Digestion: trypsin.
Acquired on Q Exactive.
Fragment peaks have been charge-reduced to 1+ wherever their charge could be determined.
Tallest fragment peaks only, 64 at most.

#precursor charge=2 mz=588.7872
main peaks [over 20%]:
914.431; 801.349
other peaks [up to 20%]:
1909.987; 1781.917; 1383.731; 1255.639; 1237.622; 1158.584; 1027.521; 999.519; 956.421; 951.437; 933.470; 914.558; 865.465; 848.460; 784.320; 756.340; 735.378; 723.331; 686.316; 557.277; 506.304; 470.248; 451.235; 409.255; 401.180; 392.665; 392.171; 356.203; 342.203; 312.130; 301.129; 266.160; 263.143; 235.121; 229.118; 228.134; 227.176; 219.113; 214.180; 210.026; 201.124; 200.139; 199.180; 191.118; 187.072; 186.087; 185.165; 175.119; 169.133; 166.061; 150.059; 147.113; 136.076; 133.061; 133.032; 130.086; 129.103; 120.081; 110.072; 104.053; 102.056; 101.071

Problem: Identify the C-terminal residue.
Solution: M (methionine).

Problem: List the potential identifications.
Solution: RAQNSEDILM
Reliability: almost certain
Runners-up: -

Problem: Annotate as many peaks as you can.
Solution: 801.35 is b7; 914.43 is b8; 150.06 is y1; 263.14 is y2; 1027.52 is b9; 999.52 is a9; 104.05 is imm M; 201.12 is int(DI-CO); 199.18 is int(IL-CO); 392.67 is b7-NH3^2; 686.32 is b6; 401.18 is b7^2; 102.06 is imm E; 784.32 is b7-NH3; 101.07 is imm Q; 470.25 is b4; 356.20 is b3; 229.12 is int(DI); 557.28 is b5; 227.18 is int(IL); 392.17 is b7-H2O^2; 342.20 is int(DIL)